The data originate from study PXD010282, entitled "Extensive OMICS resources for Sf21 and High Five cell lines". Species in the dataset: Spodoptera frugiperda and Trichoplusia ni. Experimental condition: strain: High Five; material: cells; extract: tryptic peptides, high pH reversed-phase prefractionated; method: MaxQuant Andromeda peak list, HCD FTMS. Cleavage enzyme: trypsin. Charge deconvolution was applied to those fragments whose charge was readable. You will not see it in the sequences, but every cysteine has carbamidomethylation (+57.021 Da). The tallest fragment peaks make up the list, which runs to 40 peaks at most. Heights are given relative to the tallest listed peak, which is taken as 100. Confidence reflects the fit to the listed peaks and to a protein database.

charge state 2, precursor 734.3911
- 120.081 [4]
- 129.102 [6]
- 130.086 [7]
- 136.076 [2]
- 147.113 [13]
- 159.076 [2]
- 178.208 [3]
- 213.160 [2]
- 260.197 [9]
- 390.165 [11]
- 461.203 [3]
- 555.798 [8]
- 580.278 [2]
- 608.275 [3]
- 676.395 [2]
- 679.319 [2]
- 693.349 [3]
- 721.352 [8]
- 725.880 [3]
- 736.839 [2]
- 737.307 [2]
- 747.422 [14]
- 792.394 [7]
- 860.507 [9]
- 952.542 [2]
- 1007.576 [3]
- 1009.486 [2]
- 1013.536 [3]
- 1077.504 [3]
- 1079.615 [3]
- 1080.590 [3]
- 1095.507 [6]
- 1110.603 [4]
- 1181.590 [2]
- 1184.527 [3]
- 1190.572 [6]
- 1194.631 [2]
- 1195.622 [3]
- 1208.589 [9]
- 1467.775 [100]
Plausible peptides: {"GGSSRYIAEMRLK": "highly likely"}
Mods: none
Monoisotopic mass: 1466.7664 Da
Marked peaks: 147.113 (y1); 260.197 (y2); 747.422 (y6); 860.507 (y7); 608.275 (b6); 721.352 (b7); 792.394 (b8); 1208.589 (b11); 129.102 (y1-H2O); 130.086 (y1-NH3); 1190.572 (b11-H2O); 725.880 (precursor-NH3²⁺); 1467.775 (precursor); 136.076 (Y immonium)